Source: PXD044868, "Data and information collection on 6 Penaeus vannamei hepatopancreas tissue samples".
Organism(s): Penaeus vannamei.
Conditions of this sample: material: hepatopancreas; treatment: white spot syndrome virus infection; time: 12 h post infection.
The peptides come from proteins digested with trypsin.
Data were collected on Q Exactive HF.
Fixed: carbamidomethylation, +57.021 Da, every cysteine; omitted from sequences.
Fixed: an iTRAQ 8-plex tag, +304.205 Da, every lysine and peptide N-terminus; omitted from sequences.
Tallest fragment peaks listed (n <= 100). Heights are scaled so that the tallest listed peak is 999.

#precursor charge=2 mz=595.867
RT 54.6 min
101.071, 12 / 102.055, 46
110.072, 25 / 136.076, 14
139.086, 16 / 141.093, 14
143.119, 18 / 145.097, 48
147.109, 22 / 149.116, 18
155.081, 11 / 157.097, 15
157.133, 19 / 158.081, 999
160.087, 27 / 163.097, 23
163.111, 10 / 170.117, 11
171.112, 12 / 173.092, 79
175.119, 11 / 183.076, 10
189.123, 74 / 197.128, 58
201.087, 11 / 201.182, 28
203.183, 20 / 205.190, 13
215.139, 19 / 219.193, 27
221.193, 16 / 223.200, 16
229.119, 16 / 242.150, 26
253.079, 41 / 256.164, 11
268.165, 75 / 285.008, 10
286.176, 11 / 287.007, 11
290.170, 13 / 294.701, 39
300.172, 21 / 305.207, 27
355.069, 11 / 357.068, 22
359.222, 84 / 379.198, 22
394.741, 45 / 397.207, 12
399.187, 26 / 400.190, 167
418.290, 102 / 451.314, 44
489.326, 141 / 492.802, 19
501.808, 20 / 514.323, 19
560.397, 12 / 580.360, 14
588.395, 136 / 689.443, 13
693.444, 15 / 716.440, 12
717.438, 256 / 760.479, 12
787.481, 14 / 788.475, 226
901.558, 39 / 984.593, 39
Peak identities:
  189.12 y(2)+ +AV
  290.17 y(3)+ +T
  418.29 b(1)+ +L
  489.33 b(2)+ +A
  588.40 b(3)+ +V
  717.44 b(4)+ +E
  788.48 b(5)+ +A
  901.56 b(6)+ +L
  171.11 y(2)-H2O+
  984.59 b(7)-H2O+
  560.40 a(3)+
  689.44 a(4)+
  760.48 a(5)+
  268.17 internal-ALT-H2O
  286.18 internal-ALT
  102.06 E immonium
Call: LAVEALTAV (very high)
Molecular formula: C47[13C]7H95N12[15N]O16; Theoretical neutral mass: 1189.7225 Da; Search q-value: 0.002; Protein: Carboxypeptidase B (C7M84_014289, A0A423STW6); Position in protein: 82-90; Observed mass: 1189.719 Da